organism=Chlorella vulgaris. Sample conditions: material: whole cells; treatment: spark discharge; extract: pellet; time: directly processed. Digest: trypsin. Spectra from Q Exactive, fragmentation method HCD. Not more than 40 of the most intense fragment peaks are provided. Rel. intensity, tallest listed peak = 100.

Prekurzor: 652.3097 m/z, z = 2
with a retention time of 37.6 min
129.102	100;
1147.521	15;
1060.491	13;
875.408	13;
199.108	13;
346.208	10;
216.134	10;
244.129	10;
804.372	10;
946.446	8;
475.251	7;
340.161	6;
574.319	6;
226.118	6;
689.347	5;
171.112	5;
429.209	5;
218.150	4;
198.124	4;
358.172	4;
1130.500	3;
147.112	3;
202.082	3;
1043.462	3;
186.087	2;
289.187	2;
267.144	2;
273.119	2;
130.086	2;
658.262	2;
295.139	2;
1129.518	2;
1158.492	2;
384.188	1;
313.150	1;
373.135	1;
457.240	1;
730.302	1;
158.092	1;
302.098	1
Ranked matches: {"(+57.02)-VSNAADDVEGAAK": 0.80}
Observed mass: 1302.605 Da
Marked peaks: a1 at 129.102 | y1-NH3 at 130.086 | y1 at 147.112 | int. NA-CO at 158.092 | int. NA at 186.087 | int. SN at 202.082 | a2 at 216.134 | y2 at 218.150 | b2-H2O at 226.118 | b2 at 244.129 | int. SNA at 273.119 | y3 at 289.187 | int. ADD at 302.098 | b3-H2O at 340.161 | y4 at 346.208 | b3 at 358.172 | int. AADD at 373.135 | b4 at 429.209 | y5-H2O at 457.240 | y5 at 475.251 | y6 at 574.319 | y7 at 689.347 | b7 at 730.302 | y8 at 804.372 | y9 at 875.408 | y10 at 946.446 | y11-NH3 at 1043.462 | y11 at 1060.491 | y12-H2O at 1129.518 | y12-NH3 at 1130.500 | y12 at 1147.521